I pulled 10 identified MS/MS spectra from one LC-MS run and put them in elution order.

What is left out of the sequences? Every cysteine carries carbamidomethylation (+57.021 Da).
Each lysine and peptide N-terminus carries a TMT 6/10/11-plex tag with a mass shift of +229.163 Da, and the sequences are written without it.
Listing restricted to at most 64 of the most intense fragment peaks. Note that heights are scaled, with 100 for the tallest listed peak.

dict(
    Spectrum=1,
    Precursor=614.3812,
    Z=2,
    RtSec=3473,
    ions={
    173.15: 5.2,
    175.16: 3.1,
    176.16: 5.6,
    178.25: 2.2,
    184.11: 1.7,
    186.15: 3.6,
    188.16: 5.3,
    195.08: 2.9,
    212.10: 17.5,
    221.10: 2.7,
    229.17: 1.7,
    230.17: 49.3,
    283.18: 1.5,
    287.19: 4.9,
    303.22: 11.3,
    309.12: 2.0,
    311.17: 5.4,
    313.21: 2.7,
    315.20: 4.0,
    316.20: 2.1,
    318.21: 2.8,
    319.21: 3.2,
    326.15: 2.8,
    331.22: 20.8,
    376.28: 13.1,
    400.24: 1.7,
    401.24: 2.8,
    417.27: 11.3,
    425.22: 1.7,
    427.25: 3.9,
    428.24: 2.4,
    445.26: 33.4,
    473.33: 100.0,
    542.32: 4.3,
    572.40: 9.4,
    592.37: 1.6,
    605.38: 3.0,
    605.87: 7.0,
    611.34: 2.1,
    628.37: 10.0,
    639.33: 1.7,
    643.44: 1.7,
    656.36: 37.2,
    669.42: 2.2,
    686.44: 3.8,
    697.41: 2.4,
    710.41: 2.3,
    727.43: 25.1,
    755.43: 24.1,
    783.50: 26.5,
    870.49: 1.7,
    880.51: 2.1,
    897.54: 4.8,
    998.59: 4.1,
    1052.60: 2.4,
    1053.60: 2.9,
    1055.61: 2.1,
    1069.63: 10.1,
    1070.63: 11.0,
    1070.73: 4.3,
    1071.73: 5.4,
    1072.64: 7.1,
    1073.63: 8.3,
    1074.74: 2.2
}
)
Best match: TNPNVPK
Estimated confidence: near certain, 99%
Fragment matches: [(473.33, "y2"), (230.17, "intact tag"), (656.36, "b4"), (445.26, "b2"), (783.50, "y5"), (727.43, "a5"), (755.43, "b5"), (331.22, "b1"), (212.10, "int(NP)"), (376.28, "y1"), (303.22, "a1"), (417.27, "a2"), (628.37, "a4"), (572.40, "y3"), (605.87, "prec-NH3 2+"), (311.17, "int(PNV)"), (897.54, "y6"), (542.32, "b3"), (427.25, "b2-H2O"), (686.44, "y4"), (605.38, "prec-H2O 2+"), (326.15, "int(NPN)"), (428.24, "b2-NH3"), (669.42, "y4-NH3"), (880.51, "y6-NH3"), (639.33, "b4-NH3"), (425.22, "int(NPNV)"), (184.11, "int(NP-CO)")]

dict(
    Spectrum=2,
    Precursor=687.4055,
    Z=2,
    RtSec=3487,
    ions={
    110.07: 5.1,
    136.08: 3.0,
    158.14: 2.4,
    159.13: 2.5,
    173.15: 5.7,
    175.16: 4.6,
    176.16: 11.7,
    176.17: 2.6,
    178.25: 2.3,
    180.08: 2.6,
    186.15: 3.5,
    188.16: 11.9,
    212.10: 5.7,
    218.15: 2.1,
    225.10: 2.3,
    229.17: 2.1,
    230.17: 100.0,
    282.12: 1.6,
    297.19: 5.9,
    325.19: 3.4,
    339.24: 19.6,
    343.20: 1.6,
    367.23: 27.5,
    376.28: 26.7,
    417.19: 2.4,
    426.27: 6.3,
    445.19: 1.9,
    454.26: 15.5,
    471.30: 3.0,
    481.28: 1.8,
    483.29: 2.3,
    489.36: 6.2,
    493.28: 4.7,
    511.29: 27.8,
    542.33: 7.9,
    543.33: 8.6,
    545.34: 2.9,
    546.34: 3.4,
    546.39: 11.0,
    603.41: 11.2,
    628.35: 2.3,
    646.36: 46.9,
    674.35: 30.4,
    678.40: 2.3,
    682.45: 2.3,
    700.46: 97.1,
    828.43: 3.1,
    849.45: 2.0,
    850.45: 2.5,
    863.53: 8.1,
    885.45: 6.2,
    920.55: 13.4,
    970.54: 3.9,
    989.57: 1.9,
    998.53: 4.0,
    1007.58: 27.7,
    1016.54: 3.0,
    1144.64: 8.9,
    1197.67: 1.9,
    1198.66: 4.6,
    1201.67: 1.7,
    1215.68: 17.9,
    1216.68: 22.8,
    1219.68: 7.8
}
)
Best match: HSGYPGGLK
Estimated confidence: near certain, 99%
Fragment matches: [(230.17, "intact tag"), (700.46, "y5"), (646.36, "a4"), (674.35, "b4"), (511.29, "b3"), (1007.58, "y8"), (367.23, "b1"), (376.28, "y1"), (339.24, "a1"), (454.26, "b2"), (920.55, "y7"), (603.41, "y4"), (546.39, "y3"), (863.53, "y6"), (426.27, "a2"), (885.45, "b7"), (489.36, "y2"), (212.10, "int(PGG)"), (110.07, "immonium H"), (493.28, "b3-H2O"), (998.53, "b8"), (970.54, "a8"), (325.19, "int(PGGL)"), (828.43, "b6"), (136.08, "immonium Y"), (483.29, "a3"), (678.40, "prec-H2O 2+"), (989.57, "y8-H2O")]

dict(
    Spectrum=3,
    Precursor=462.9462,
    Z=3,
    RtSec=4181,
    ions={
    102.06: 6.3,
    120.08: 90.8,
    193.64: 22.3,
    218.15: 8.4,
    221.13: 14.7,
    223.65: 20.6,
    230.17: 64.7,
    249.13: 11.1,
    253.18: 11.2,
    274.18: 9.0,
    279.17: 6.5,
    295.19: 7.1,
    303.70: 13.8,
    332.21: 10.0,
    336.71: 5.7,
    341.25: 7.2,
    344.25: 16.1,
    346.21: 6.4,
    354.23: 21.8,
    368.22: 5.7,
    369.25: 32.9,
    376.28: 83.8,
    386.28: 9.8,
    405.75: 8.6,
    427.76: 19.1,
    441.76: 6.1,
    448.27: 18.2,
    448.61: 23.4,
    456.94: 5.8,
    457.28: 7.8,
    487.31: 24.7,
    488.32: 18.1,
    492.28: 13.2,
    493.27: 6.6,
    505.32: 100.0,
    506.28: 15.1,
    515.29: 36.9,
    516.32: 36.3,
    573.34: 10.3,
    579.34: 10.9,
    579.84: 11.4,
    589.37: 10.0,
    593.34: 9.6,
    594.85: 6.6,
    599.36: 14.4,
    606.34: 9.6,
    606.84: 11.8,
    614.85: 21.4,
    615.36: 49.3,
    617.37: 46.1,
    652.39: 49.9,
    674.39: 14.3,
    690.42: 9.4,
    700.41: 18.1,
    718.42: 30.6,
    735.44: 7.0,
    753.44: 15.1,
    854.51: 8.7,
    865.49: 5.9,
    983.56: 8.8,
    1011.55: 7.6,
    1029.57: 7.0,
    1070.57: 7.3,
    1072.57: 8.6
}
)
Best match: RFTTFEK
Estimated confidence: near certain, 99%
Fragment matches: [(505.32, "y2"), (120.08, "immonium F"), (376.28, "y1"), (230.17, "intact tag"), (652.39, "y3"), (617.37, "b3-NH3"), (516.32, "b2-NH3"), (718.42, "b4-NH3"), (487.31, "y2-H2O"), (193.64, "b1 2+"), (506.28, "b6 2+"), (753.44, "y4"), (221.13, "int(FT-CO)"), (249.13, "int(FT)"), (386.28, "b1"), (983.56, "a6"), (457.28, "prec-H2O 3+ iso1"), (1011.55, "b6"), (735.44, "b4"), (102.06, "immonium E"), (441.76, "b5 2+"), (865.49, "b5-NH3"), (456.94, "prec-H2O 3+"), (368.22, "b4 2+")]

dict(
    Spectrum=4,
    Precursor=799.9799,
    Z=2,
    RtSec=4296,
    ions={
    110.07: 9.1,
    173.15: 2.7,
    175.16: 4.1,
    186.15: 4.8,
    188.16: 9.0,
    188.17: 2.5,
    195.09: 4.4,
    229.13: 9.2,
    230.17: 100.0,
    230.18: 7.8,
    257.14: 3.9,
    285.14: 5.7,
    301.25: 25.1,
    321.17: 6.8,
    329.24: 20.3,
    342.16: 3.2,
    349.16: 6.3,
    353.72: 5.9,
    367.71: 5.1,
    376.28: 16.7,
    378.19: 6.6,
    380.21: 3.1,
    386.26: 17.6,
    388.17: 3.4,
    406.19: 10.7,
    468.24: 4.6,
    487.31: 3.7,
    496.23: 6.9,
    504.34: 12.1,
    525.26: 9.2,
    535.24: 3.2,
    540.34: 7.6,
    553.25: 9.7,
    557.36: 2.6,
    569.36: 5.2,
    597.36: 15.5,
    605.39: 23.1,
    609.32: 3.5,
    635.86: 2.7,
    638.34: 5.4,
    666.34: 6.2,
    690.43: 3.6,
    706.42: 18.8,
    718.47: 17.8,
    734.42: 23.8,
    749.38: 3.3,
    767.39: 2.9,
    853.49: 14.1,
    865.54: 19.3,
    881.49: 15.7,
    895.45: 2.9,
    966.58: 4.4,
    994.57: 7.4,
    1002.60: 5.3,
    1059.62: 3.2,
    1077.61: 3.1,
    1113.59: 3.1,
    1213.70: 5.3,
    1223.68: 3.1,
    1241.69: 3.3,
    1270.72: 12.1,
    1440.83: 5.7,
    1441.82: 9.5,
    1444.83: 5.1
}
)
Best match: VGPGGHFLTQK
Estimated confidence: near certain, 99%
Fragment matches: [(230.17, "intact tag"), (301.25, "a1"), (734.42, "b6"), (605.39, "y3"), (329.24, "b1"), (865.54, "y5"), (706.42, "a6"), (718.47, "y4"), (386.26, "b2"), (376.28, "y1"), (881.49, "b7"), (597.36, "b5"), (853.49, "a7"), (504.34, "y2"), (1270.72, "y10"), (110.07, "immonium H"), (540.34, "b4"), (994.57, "b8"), (496.23, "int(PGGHF)"), (349.16, "int(PGGH)"), (285.14, "int(HF)"), (1002.60, "y6"), (1213.70, "y9"), (569.36, "a5"), (367.71, "b6 2+"), (195.09, "int(GH)"), (966.58, "a8"), (257.14, "int(HF-CO)"), (487.31, "y2-NH3"), (609.32, "int(PGGHFL)"), (342.16, "int(GHF)"), (1059.62, "y7"), (1077.61, "b9-H2O"), (1223.68, "b10"), (635.86, "y10 2+")]

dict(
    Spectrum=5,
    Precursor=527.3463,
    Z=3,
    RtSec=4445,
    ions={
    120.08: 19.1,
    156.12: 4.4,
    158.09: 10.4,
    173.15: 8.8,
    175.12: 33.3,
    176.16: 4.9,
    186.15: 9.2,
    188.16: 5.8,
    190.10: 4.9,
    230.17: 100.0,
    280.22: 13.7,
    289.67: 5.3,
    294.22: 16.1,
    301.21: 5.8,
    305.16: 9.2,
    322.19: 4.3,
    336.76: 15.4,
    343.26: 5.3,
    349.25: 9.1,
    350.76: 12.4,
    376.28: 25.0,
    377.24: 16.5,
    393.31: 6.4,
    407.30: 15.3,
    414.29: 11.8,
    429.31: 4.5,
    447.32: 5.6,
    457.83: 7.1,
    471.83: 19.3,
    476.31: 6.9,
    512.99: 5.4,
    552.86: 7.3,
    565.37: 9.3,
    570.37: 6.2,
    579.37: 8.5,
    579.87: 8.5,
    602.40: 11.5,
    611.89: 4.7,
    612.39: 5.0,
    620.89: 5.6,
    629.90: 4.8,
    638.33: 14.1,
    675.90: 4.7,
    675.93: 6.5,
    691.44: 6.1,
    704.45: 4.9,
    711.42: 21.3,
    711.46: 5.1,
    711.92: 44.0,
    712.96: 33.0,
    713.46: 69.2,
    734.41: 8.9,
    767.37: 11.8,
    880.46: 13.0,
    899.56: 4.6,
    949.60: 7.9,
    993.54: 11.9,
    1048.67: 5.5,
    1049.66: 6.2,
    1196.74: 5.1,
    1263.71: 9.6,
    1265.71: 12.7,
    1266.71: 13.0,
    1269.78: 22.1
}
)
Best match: FVGSNLKK
Estimated confidence: very likely, 90%
Fragment matches: [(230.17, "intact tag"), (376.28, "y1"), (120.08, "immonium F"), (377.24, "b1"), (602.40, "y7 2+"), (349.25, "a1"), (734.41, "b5"), (552.86, "y6 2+"), (476.31, "b2")]
Probable co-eluting peptide: KILENTTFR, charge 3, m/z 527.33; its peaks: y1 175.12, y2 322.19, y5 638.33, y6 767.37, y7 880.46, y8 993.54

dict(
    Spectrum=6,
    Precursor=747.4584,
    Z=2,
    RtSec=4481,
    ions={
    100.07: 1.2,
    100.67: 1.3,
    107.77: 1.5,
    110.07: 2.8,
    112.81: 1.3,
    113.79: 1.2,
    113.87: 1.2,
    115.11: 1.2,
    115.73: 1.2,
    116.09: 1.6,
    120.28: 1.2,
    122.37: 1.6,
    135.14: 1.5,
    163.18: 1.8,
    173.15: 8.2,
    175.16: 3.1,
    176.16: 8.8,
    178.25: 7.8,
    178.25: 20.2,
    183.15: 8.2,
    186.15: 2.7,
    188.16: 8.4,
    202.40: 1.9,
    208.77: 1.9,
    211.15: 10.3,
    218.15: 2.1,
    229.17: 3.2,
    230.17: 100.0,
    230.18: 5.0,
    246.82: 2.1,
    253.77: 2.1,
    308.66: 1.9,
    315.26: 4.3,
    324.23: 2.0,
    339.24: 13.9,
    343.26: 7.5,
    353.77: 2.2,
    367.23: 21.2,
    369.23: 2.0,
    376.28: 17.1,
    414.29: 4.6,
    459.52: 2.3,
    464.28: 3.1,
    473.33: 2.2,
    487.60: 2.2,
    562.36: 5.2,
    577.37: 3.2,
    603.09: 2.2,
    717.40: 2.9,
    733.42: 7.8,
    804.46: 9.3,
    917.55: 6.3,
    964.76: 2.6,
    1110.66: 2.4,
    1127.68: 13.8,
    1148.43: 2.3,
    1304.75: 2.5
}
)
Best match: HPIIAGNWK
Estimated confidence: near certain, 99%
Fragment matches: [(230.17, "intact tag"), (367.23, "b1"), (376.28, "y1"), (339.24, "a1"), (1127.68, "y8"), (804.46, "y5"), (733.42, "y4"), (917.55, "y6"), (562.36, "y2"), (577.37, "b3"), (464.28, "b2"), (110.07, "immonium H"), (1110.66, "y8-NH3"), (324.23, "int(PII)")]

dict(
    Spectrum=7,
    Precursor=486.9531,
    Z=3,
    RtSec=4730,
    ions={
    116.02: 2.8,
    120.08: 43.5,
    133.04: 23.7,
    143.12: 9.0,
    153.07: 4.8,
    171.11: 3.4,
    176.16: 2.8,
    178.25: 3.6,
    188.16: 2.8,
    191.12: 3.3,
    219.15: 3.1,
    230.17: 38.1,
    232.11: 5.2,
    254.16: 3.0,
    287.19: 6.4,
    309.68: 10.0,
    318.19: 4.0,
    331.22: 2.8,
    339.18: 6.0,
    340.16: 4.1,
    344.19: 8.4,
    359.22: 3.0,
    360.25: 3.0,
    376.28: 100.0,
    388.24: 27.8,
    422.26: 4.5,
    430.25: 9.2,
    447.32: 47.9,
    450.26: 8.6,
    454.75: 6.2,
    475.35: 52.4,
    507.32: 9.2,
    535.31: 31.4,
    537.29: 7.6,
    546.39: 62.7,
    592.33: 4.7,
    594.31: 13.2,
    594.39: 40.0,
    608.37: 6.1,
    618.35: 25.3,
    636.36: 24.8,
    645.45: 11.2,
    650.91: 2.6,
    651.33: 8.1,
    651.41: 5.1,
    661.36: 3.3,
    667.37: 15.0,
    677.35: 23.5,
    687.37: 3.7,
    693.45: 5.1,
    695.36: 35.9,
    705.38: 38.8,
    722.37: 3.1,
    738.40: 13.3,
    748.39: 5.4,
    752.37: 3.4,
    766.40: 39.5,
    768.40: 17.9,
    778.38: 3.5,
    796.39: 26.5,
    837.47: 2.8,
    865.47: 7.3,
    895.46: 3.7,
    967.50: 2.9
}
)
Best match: GYSGTAVFAK
Estimated confidence: near certain, 99%
Fragment matches: [(376.28, "y1"), (447.32, "y2"), (120.08, "immonium F"), (594.39, "y3"), (766.40, "b6"), (230.17, "intact tag"), (695.36, "b5"), (677.35, "b5-H2O"), (667.37, "a5"), (738.40, "a6"), (594.31, "b4"), (143.12, "int(AV-CO)"), (450.26, "b2"), (537.29, "b3"), (865.47, "b7"), (287.19, "b1"), (748.39, "b6-H2O"), (693.45, "y4"), (422.26, "a2"), (171.11, "int(AV)"), (837.47, "a7")]

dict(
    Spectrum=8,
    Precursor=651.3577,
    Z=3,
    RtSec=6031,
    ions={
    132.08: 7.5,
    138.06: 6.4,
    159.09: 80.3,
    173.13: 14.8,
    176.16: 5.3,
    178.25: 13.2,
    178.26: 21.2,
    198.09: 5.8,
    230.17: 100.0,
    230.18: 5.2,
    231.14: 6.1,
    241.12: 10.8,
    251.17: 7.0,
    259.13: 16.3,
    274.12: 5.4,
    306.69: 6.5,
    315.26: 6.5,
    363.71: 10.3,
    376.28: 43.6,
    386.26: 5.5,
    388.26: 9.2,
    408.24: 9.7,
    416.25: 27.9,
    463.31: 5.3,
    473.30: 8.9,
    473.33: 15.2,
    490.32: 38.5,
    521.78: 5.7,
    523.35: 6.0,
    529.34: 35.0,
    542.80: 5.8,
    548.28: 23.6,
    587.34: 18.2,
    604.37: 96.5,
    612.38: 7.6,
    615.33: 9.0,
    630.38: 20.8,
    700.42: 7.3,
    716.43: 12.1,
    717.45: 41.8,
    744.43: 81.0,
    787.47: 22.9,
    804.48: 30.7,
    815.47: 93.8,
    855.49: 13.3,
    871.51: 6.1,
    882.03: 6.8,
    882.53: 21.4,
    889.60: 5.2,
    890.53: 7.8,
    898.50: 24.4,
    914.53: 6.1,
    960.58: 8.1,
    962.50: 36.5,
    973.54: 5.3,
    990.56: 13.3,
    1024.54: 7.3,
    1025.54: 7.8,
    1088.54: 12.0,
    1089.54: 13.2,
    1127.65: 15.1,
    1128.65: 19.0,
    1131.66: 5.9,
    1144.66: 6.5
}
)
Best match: WITNAM[+15.9949]WSINNK
Estimated confidence: near certain, 99%
Fragment matches: [(230.17, "intact tag"), (604.37, "y3"), (815.47, "b5"), (744.43, "b4"), (159.09, "immonium W"), (376.28, "y1"), (717.45, "y4"), (490.32, "y2"), (962.50, "b6"), (529.34, "b2"), (804.48, "y5"), (416.25, "b1"), (898.50, "b6-CH4SO"), (787.47, "a5"), (630.38, "b3"), (587.34, "y3-NH3"), (990.56, "y6"), (716.43, "a4"), (388.26, "a1"), (473.30, "y2-NH3"), (612.38, "b3-H2O"), (700.42, "y4-NH3"), (274.12, "int(WS)"), (973.54, "y6-NH3")]

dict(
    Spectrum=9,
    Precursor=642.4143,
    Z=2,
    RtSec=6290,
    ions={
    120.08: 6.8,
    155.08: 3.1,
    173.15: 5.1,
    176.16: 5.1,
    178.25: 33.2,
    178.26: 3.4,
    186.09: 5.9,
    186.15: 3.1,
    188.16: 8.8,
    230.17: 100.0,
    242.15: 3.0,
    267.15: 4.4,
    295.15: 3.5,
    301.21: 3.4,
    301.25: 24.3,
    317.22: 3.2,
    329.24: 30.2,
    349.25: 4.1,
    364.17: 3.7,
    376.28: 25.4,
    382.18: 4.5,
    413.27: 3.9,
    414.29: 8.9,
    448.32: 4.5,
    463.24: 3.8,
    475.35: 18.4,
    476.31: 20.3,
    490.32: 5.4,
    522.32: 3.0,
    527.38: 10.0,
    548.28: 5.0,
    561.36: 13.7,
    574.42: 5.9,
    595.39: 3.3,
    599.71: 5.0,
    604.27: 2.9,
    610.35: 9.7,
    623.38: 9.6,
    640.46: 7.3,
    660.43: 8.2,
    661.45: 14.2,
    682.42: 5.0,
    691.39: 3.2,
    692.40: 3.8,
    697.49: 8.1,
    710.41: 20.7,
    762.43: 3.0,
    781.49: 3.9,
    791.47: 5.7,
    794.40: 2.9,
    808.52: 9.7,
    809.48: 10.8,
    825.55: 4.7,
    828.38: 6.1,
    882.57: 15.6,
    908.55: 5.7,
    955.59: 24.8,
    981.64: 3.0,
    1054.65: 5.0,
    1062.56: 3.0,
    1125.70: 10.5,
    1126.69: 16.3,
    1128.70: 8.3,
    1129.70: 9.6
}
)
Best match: VFFSVVK
Estimated confidence: near certain, 99%
Fragment matches: [(230.17, "intact tag"), (329.24, "b1"), (376.28, "y1"), (955.59, "y6"), (301.25, "a1"), (710.41, "b4"), (476.31, "b2"), (475.35, "y2"), (661.45, "y4"), (809.48, "b5"), (808.52, "y5"), (623.38, "b3"), (120.08, "immonium F"), (574.42, "y3"), (908.55, "b6"), (791.47, "b5-H2O"), (682.42, "a4"), (382.18, "int(FFS)"), (448.32, "a2"), (781.49, "a5"), (692.40, "b4-H2O"), (364.17, "int(FFS-H2O)"), (595.39, "a3")]

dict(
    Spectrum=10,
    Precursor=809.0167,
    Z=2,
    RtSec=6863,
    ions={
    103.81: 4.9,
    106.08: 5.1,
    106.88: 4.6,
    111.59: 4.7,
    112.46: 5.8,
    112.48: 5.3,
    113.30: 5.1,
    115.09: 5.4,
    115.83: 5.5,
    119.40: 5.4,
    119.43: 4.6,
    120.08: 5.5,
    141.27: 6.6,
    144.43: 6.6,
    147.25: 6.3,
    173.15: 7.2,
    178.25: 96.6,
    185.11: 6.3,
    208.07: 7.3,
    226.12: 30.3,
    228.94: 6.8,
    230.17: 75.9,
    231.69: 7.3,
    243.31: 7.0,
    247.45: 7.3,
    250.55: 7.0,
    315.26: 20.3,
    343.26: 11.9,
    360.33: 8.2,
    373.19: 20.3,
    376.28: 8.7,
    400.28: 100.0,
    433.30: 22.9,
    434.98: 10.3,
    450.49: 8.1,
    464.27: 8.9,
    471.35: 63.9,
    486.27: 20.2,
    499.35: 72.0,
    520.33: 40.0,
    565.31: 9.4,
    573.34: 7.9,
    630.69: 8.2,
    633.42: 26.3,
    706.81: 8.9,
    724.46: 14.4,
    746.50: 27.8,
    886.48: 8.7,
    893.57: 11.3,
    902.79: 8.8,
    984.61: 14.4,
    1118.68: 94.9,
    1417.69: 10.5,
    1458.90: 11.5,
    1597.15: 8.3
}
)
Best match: LGVPQFLLSGK
Estimated confidence: near certain, 99%
Fragment matches: [(400.28, "b2"), (1118.68, "y8"), (230.17, "intact tag"), (499.35, "b3"), (471.35, "a3"), (520.33, "y3"), (226.12, "int(PQ)"), (746.50, "y5"), (633.42, "y4"), (433.30, "y2"), (373.19, "int(PQF)"), (315.26, "a1"), (486.27, "int(PQFL)"), (984.61, "b7"), (724.46, "b5"), (343.26, "b1"), (893.57, "y6"), (376.28, "y1"), (120.08, "immonium F")]

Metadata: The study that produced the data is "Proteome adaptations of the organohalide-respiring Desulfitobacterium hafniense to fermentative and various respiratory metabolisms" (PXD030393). The sample material stems from Desulfitobacterium hafniense DCB-2. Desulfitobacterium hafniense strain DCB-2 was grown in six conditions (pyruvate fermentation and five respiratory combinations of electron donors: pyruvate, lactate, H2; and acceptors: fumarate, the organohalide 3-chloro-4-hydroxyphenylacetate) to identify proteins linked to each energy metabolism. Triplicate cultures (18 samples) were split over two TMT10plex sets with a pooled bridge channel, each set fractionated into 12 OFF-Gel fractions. The digest was prepared with trypsin. The fragmentation method was HCD, and the measurements were made on Orbitrap Fusion Lumos.